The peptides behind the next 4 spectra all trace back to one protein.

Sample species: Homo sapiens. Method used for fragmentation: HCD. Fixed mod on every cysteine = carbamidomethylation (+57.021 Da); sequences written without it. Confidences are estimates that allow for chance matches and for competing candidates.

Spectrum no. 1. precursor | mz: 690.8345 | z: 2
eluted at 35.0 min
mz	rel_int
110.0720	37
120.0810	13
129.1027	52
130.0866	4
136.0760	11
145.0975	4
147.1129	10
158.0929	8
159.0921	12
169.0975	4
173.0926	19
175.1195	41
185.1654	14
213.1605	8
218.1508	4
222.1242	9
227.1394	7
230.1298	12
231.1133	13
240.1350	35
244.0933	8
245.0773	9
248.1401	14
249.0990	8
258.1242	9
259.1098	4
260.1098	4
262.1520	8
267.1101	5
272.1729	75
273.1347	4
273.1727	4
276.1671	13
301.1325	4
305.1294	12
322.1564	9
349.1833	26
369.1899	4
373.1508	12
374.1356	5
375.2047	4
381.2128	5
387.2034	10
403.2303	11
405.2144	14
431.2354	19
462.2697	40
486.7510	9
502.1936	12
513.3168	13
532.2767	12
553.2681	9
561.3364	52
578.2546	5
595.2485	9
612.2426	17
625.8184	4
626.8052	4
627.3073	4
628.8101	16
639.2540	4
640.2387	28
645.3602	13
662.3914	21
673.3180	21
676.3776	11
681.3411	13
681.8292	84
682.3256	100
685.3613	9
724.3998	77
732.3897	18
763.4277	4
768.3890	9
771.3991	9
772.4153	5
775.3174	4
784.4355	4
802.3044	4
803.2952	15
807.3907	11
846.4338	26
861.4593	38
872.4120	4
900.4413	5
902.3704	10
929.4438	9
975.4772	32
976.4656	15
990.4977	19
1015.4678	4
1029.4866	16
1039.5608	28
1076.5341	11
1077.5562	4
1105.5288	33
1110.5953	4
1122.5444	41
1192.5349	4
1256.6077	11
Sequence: QFDEHYVLSSR
Reliability: 99%
Other contenders: none
Explained peaks: [(110.0720, "imm. H"), (120.0810, "imm. F"), (136.0760, "imm. Y"), (158.0929, "y1-NH3"), (175.1195, "y1"), (185.1654, "int VL-CO"), (213.1605, "int VL"), (245.0773, "int DE"), (248.1401, "a2"), (249.0990, "int EH-H2O"), (258.1242, "b2-H2O"), (259.1098, "b2-NH3"), (262.1520, "y2"), (267.1101, "int EH"), (273.1347, "int HY-CO"), (301.1325, "int HY"), (349.1833, "y3"), (373.1508, "b3-H2O"), (374.1356, "b3-NH3"), (431.2354, "y7++"), (462.2697, "y4"), (486.7510, "y8-H2O++"), (502.1936, "b4-H2O"), (553.2681, "y9++"), (561.3364, "y5"), (626.8052, "y10++"), (627.3073, "y10++ 13C"), (639.2540, "b5-H2O"), (640.2387, "b5-NH3"), (681.8292, "precursor-H2O++"), (682.3256, "precursor-H2O++ 13C"), (724.3998, "y6"), (803.2952, "b6-NH3"), (861.4593, "y7"), (902.3704, "b7-NH3"), (990.4977, "y8"), (1105.5288, "y9")]

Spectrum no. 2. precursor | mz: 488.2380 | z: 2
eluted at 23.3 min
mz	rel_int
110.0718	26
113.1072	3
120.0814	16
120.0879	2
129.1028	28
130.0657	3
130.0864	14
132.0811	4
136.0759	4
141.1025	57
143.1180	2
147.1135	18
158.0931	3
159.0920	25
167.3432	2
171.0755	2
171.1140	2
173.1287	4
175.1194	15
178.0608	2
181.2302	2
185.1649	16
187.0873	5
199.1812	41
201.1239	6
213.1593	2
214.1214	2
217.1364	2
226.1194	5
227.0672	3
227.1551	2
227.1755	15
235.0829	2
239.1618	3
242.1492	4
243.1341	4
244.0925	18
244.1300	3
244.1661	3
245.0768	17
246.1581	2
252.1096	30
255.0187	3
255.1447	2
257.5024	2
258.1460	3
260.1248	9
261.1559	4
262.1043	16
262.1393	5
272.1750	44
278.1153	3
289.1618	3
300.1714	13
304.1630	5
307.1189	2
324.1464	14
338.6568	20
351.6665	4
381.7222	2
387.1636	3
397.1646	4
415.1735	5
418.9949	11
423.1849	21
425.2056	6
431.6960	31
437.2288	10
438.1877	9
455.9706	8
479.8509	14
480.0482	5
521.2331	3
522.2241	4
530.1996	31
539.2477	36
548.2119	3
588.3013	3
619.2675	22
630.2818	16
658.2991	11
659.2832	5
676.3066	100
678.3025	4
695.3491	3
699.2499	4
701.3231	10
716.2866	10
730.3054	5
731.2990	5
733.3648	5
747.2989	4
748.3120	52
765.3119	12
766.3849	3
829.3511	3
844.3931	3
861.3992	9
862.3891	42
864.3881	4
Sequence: IWHNYDK
Reliability: 99%
Other contenders: none
Explained peaks: [(110.0718, "imm. H"), (129.1028, "y1-H2O"), (130.0864, "y1-NH3"), (136.0759, "imm. Y"), (147.1135, "y1"), (159.0920, "imm. W"), (244.1300, "y2-H2O"), (252.1096, "int HN"), (262.1393, "y2"), (272.1750, "a2"), (278.1153, "int NY"), (300.1714, "b2"), (324.1464, "int WH"), (338.6568, "y5++"), (415.1735, "int HNY"), (423.1849, "y6-NH3++"), (425.2056, "y3"), (431.6960, "y6++"), (437.2288, "b3"), (438.1877, "int WHN"), (521.2331, "y4-H2O"), (522.2241, "y4-NH3"), (530.1996, "int HNYD"), (539.2477, "y4"), (658.2991, "y5-H2O"), (659.2832, "y5-NH3"), (676.3066, "y5"), (862.3891, "y6")]

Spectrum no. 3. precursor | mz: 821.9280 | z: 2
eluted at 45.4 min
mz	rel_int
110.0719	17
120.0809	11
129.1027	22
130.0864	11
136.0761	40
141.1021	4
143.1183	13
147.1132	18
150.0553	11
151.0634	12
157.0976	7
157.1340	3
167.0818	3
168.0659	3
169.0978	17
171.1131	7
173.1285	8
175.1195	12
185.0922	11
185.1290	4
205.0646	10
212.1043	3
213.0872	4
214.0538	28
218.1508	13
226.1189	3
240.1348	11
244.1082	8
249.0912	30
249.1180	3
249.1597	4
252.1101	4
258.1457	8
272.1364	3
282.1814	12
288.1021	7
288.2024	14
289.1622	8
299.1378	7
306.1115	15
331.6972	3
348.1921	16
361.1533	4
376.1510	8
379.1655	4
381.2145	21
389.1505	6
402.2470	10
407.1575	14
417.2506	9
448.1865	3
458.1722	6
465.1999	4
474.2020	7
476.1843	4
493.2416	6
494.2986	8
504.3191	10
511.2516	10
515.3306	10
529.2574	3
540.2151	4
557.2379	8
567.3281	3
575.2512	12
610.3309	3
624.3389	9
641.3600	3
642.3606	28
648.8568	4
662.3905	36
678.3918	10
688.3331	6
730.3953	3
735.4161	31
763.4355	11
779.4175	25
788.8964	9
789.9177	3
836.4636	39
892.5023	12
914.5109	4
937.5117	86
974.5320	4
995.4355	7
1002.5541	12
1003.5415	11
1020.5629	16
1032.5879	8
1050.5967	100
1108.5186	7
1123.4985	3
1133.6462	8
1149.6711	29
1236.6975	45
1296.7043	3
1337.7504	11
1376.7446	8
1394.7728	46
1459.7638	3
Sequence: TM(ox)GTSVLTTGYLLNR
Reliability: 99%
Other contenders: none
Explained peaks: [(136.0761, "imm. Y"), (175.1195, "y1"), (185.0922, "b2-CH4SO"), (205.0646, "int M(ox)G"), (249.0912, "b2"), (272.1364, "y2-NH3"), (288.1021, "b3-H2O"), (289.1622, "y2"), (306.1115, "b3"), (379.1655, "a4"), (389.1505, "b4-H2O"), (402.2470, "y3"), (407.1575, "b4"), (476.1843, "b5-H2O"), (515.3306, "y4"), (575.2512, "b6-H2O"), (678.3918, "y5"), (688.3331, "b7-H2O"), (735.4161, "y6"), (836.4636, "y7"), (937.5117, "y8"), (1032.5879, "y9-H2O"), (1050.5967, "y9"), (1149.6711, "y10"), (1236.6975, "y11"), (1337.7504, "y12"), (1376.7446, "y13-H2O"), (1394.7728, "y13")]

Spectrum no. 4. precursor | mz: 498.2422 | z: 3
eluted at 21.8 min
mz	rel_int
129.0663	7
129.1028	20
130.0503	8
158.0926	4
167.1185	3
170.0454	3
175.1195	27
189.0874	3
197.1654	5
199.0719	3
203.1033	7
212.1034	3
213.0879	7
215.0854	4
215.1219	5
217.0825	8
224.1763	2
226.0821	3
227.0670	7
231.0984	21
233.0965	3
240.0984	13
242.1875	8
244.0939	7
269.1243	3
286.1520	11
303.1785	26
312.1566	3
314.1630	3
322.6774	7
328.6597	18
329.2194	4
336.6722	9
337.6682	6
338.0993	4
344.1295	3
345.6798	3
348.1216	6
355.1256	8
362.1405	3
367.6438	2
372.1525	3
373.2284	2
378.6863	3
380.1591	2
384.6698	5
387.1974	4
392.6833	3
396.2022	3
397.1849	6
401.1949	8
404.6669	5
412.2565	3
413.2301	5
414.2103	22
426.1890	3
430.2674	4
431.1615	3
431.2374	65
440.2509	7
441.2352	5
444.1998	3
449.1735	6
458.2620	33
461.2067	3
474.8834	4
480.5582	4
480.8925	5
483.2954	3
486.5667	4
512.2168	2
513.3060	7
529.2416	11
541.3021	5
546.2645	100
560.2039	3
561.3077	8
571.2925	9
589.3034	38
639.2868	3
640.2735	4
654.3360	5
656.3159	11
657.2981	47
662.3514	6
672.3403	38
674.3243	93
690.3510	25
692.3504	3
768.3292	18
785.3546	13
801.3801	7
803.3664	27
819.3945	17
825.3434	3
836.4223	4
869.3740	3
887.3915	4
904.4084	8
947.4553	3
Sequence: KLSEMTEQDQQR
Reliability: 99%
Other contenders: none
Explained peaks: [(158.0926, "y1-NH3"), (175.1195, "y1"), (189.0874, "int SE-CO"), (199.0719, "int SE-H2O"), (203.1033, "int TE-CO"), (213.0879, "int TE-H2O"), (215.0854, "int MT-H2O"), (217.0825, "int SE"), (224.1763, "b2-H2O"), (231.0984, "int TE"), (233.0965, "int MT"), (242.1875, "b2"), (244.0939, "int QD"), (286.1520, "y2-NH3"), (303.1785, "y2"), (328.6597, "y5-H2O++"), (329.2194, "b3"), (336.6722, "b6-H2O++"), (337.6682, "y5++"), (344.1295, "int EMT-H2O"), (345.6798, "b6++"), (348.1216, "int SEM"), (362.1405, "int EMT"), (372.1525, "int QDQ"), (401.1949, "b7-H2O++"), (413.2301, "y3-H2O"), (414.2103, "y3-NH3"), (430.2674, "a4"), (431.2374, "y3"), (440.2509, "b4-H2O"), (441.2352, "b4-NH3"), (444.1998, "y7-NH3++"), (449.1735, "int SEMT"), (458.2620, "b4"), (461.2067, "int LSEM"), (529.2416, "y4-NH3"), (546.2645, "y4"), (561.3077, "a5"), (571.2925, "b5-H2O"), (589.3034, "b5"), (656.3159, "y5-H2O"), (657.2981, "y5-NH3"), (662.3514, "a6"), (672.3403, "b6-H2O"), (674.3243, "y5"), (690.3510, "b6"), (785.3546, "y6-H2O"), (801.3801, "b7-H2O"), (803.3664, "y6"), (819.3945, "b7"), (887.3915, "y7-NH3"), (904.4084, "y7"), (947.4553, "b8")]

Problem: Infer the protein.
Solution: Creatine kinase S-type, mitochondrial (CKMT2, P17540).

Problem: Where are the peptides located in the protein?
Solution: TMGTSVLTTGYLLNR (20-34), QFDEHYVLSSR (154-164), KLSEMTEQDQQR (209-220), IWHNYDK (251-257).

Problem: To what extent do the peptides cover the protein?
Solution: Sequence coverage is 11% (45 of 419 residues).